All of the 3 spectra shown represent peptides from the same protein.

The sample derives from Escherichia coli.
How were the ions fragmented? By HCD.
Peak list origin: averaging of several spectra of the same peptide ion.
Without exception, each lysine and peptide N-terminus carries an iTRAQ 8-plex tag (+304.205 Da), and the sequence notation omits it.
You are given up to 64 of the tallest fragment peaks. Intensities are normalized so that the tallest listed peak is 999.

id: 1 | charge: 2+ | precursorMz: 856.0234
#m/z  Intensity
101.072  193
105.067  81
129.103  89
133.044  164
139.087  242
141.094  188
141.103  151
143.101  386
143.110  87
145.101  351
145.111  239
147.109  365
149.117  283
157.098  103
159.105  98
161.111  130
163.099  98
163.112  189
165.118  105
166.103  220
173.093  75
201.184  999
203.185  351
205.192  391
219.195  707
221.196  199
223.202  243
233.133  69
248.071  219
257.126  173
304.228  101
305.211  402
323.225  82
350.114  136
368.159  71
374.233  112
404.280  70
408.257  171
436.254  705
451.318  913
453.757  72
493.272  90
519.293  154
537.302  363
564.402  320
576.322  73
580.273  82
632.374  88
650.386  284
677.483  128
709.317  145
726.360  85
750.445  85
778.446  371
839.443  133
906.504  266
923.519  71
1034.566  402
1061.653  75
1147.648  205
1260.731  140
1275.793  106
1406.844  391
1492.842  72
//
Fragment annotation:
y1 +K	451.318
y2 +I	564.402
y3 +I	677.483
y8	1275.793
b1 +M	436.254
b2 +T	537.302
b3 +L	650.386
b4 +Q	778.446
b5 +Q	906.504
b6 +Q	1034.566
b7 +I	1147.648
b8 +I	1260.731
b2-H2O	519.293
b3-H2O	632.374
a1	408.257
a4	750.445
immonium Q	101.072
whole tag	305.211
Match: MTLQQQIIK
P(correct): 99%

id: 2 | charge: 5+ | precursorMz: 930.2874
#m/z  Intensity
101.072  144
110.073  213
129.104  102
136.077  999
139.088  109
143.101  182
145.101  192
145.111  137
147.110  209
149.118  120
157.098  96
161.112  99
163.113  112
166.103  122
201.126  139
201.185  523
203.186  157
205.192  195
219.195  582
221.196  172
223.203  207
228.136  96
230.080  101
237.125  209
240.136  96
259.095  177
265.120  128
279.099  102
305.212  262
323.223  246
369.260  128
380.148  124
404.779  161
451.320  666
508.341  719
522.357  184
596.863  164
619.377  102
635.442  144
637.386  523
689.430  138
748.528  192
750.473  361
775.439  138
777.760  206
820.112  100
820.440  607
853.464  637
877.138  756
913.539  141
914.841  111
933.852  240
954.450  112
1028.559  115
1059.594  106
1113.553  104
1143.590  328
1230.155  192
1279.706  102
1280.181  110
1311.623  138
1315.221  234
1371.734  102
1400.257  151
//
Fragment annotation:
y1 +K	451.320
y2 +G	508.341
y3 +E	637.386
y4 +L	750.473
y5 +Y	913.539
y6 +D	1028.559
y7 +D	1143.590
b1++ +K	369.260
b2++ +A	404.779
b6++	596.863
b9++ +LED	775.439
b14++	1059.594
b17++ +PDE	1230.155
b17+++	820.440
b18++ +V	1279.706
b18+++	853.464
b19++ +A	1315.221
b19+++	877.138
b20++ +L	1371.734
b20+++	914.841
b21++ +G	1400.257
b21+++	933.852
y3-H2O	619.377
internal GV-CO	129.104
internal GV	157.098
internal SL	201.126
internal NI	228.136
internal DN	230.080
internal TY-CO	237.125
internal TY	265.120
internal YD	279.099
internal TYD	380.148
immonium Y	136.077
whole tag	305.212
Match: KAPTADLEDDRPSLPDEVALGVTYDNIDDYLEGK
P(correct): 99%

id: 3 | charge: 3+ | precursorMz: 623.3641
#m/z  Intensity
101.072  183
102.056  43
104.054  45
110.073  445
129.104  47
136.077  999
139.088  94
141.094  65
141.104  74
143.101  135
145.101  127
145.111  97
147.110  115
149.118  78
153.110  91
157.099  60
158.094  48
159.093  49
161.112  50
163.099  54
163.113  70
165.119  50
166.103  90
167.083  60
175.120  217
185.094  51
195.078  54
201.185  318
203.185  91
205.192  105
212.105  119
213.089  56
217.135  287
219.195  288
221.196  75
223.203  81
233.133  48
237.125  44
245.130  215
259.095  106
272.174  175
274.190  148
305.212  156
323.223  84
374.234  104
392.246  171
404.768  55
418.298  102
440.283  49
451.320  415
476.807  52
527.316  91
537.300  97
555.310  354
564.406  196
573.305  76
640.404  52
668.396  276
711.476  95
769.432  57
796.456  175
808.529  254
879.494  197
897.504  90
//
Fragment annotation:
y1 +K	451.320
y2 +I	564.406
y3 +F	711.476
y4 +P	808.529
y4++	404.768
b1 +S	392.246
b2 +Y	555.310
b3 +L	668.396
b4 +Q	796.456
b5 +T	897.504
y2-NH3++	274.190
b2-H2O	537.300
b5-H2O	879.494
a2	527.316
a3	640.404
internal PF-CO	217.135
internal PF	245.130
immonium Q	101.072
immonium Y	136.077
whole tag	305.212
Match: SYLQTYPFIK
P(correct): 99%

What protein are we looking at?
NH(3)-dependent NAD(+) synthetase (nadE, P18843).

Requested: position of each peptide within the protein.
MTLQQQIIK (1-9), SYLQTYPFIK (32-41), KAPTADLEDDRPSLPDEVALGVTYDNIDDYLEGK (208-241).

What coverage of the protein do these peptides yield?
53 out of 275 residues (19%).